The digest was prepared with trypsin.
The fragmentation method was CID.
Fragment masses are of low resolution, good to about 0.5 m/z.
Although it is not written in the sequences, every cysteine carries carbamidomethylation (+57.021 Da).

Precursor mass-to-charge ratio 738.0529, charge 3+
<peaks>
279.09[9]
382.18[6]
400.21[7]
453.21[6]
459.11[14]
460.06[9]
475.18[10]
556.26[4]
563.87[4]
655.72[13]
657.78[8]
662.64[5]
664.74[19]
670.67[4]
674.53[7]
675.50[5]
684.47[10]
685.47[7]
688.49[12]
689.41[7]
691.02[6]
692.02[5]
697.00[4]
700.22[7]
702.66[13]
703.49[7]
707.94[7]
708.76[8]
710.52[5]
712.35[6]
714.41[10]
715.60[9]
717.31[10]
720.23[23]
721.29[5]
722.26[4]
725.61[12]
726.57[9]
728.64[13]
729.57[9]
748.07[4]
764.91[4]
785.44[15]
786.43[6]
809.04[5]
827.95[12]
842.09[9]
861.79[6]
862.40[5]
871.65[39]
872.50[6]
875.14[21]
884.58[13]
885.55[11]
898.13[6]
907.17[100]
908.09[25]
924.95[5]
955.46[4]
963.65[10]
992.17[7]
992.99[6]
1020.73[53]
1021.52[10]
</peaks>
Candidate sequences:
* TAGGIASCGLTHMAVTPLDLVK (confidence 99%)
Mods: only the fixed ones | Chemical formula: C95H162N26O30S2 | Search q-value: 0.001 | Residues the ladder does not order: T1-A2, G9-H12, P17-K22
Peak annotations: [(382.18, "b5-H2O"), (400.21, "b5"), (453.21, "b6-H2O"), (563.87, "b12(2+)"), (664.74, "b14(2+)"), (684.47, "y6"), (714.41, "b15(2+)"), (748.07, "y14(2+)"), (764.91, "b16(2+)"), (785.44, "y7"), (786.43, "y7 iso1"), (827.95, "y15(2+)"), (871.65, "y16(2+)"), (884.58, "y8"), (907.17, "y17(2+)"), (955.46, "y9"), (963.65, "y18(2+)"), (992.17, "y19(2+)"), (1020.73, "y20(2+)")]